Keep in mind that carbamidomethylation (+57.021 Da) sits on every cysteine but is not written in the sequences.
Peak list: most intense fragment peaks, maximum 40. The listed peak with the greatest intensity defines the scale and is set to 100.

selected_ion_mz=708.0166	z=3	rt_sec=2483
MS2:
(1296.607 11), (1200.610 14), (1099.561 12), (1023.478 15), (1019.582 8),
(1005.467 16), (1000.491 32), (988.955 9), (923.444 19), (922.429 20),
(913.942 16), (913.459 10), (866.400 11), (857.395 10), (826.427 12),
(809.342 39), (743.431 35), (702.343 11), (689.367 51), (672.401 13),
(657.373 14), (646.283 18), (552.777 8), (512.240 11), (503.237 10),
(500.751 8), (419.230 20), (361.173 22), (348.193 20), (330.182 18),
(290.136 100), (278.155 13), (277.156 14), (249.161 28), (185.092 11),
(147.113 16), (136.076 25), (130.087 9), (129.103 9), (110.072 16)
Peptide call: RDGTESYLTVSSHPNSLMK
Posterior probability: 99%
Theoretical neutral mass: 2121.0161 Da
Mass error: +5.6 ppm
Matched intensity: 62%
Bonds covered: 11 of 18
Protein match: Serine/threonine-protein kinase PLK1 (PLK1, P53350)
Residues: 456-474
Stretches of unproven order: R1-S6, P14-S16
Ion assignments: imm(H) (110.07); y1-H2O (129.10); y1-NH3 (130.09); imm(Y) (136.08); y1 (147.11); int. YL-CO (249.16); int. YL (277.16); y2 (278.16); y9(2+) (500.75); b9-H2O(2+) (503.24); b9(2+) (512.24); b10-H2O(2+) (552.78); b6 (646.28); y6 (689.37); precursor-NH3(3+) (702.34); b7 (809.34); y7 (826.43); b16-H2O(2+) (857.40); b16(2+) (866.40); y8 (913.46); b17-H2O(2+) (913.94); b8 (922.43); y9 (1000.49); b9-H2O (1005.47); b9 (1023.48); y10 (1099.56); y11 (1200.61); b12 (1296.61)

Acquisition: The origin of the sample is Homo sapiens. Acquired with HCD fragmentation.